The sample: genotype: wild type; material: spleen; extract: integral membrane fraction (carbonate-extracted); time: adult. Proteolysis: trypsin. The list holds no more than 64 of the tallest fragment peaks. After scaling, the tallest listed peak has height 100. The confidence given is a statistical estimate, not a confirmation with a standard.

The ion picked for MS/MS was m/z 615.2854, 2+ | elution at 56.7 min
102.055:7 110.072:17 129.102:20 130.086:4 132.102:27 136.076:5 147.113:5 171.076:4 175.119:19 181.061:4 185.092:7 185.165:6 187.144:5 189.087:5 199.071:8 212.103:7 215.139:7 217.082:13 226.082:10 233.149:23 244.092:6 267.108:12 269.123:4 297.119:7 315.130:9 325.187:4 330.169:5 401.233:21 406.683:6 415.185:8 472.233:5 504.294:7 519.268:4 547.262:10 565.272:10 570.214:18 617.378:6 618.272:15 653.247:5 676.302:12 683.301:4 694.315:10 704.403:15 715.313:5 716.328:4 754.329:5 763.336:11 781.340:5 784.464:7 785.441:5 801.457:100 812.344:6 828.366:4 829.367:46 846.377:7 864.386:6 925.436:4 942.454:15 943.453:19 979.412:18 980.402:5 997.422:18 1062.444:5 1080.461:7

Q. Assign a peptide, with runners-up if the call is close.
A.
- ENAIHESTDTL [high]

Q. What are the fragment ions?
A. a1 (102.055), H immonium (110.072), y1 (132.102), y2-H2O (215.139), b2-H2O (226.082), y2 (233.149), b2 (244.092), b3-H2O (297.119), b3 (315.130), y3-H2O (330.169), b5-H2O (547.262), b5 (565.272), b6-H2O (676.302), b6 (694.315), b7-H2O (763.336), b7 (781.340), b8-H2O (864.386), b9-H2O (979.412), b9-NH3 (980.402), b9 (997.422), b10-H2O (1080.461)